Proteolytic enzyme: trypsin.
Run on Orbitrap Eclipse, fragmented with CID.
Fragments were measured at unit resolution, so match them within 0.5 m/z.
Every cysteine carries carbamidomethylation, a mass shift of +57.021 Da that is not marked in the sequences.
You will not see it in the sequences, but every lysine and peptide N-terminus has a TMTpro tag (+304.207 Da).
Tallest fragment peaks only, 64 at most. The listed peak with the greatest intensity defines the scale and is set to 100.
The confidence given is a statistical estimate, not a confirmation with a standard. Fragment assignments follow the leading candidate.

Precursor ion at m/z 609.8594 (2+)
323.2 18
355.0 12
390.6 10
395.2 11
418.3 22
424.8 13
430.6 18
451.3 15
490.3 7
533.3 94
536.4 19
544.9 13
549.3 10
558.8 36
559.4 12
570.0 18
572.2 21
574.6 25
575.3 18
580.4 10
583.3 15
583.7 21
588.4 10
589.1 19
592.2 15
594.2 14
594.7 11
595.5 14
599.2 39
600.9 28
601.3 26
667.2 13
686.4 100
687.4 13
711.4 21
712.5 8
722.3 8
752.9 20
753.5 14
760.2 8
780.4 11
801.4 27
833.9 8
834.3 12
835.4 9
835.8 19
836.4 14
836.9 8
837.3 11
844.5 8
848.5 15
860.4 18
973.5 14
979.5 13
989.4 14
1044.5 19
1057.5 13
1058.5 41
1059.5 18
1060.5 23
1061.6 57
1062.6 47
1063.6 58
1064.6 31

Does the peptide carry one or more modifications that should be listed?
None.

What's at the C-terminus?
Arginine [R].

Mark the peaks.
y7+ at 686.4 | y8+ at 801.4 | b1+ at 418.3 | b2+ at 533.3 | b6+ at 860.4 | b7+ at 973.5 | b8+ at 1044.5 | prec-H2O++ at 600.9 | y7+ iso1 at 687.4

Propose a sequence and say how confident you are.
1. IDAGQALAR: 99%